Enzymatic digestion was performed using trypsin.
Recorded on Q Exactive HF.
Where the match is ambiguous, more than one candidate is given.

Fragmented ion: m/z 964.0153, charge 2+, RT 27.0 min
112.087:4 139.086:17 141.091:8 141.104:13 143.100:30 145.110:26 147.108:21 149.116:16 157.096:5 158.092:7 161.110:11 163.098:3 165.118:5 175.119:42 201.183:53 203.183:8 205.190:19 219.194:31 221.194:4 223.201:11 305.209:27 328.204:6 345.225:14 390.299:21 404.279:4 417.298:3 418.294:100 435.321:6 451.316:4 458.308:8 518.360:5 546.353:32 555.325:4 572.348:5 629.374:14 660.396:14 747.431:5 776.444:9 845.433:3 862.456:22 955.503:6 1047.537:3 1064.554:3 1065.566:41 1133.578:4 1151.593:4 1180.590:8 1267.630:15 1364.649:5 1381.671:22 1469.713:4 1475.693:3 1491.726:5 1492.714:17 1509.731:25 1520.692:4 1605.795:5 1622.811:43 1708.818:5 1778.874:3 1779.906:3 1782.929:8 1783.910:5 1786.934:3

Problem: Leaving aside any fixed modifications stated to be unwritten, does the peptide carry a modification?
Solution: Yes, report an iTRAQ 8-plex tag on the N-terminus.

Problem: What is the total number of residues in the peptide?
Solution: 15 residues.

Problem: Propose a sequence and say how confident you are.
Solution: [+304.2054]-LQNSDTTSFGNIGIR - very strong, 99%

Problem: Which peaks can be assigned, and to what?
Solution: 112.087 immonium R-NH3, 158.092 y1-NH3, 175.119 y1, 345.225 y3, 390.299 a1, 418.294 b1, 458.308 y4, 518.360 a2, 546.353 b2, 555.325 y5-NH3, 572.348 y5, 629.374 y6, 660.396 b3, 747.431 b4, 776.444 y7, 845.433 b5-NH3, 862.456 b5, 955.503 parent-NH3^2+, 1047.537 b7-NH3, 1064.554 b7, 1065.566 y10, 1133.578 b8-H2O, 1151.593 b8, 1180.590 y11, 1267.630 y12, 1364.649 y13-NH3, 1381.671 y13, 1469.713 b11, 1491.726 y14-H2O, 1492.714 y14-NH3, 1509.731 y14, 1622.811 b13-NH3

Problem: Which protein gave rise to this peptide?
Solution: Hyaluronan and proteoglycan link protein 1a (A0A3Q1EZR9), residues 47 to 61.

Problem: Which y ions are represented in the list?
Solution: y1, y3, y4, y5, y6, y7, y10, y11, y12, y13 and y14.